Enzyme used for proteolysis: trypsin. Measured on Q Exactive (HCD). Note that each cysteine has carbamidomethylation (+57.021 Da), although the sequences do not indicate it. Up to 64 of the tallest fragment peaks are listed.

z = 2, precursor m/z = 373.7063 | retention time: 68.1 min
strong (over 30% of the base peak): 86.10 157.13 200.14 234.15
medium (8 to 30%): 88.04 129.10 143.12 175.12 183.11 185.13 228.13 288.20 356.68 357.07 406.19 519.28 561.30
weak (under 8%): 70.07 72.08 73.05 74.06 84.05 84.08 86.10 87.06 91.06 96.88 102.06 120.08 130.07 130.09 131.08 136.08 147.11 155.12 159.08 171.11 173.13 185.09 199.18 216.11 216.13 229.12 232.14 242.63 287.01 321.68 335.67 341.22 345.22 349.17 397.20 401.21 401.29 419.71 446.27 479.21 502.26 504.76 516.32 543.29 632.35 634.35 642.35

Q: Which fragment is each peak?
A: y1 +K = 147.11, y2 +S = 234.15, y3 +N[Deamidated] = 349.17, y4 +G = 406.19, y5 +L = 519.28, b2 +NL = 228.13, b3 +L = 341.22, y1-H2O = 129.10, y1-NH3 = 130.09, y2-H2O = 216.13, a1 = 87.06, a2 = 200.14, int LG-CO = 143.12, int LG = 171.11, immonium K-NH3 = 84.08, immonium L/I = 86.10

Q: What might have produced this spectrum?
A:
* NLLGN[Deamidated]SK, 0.99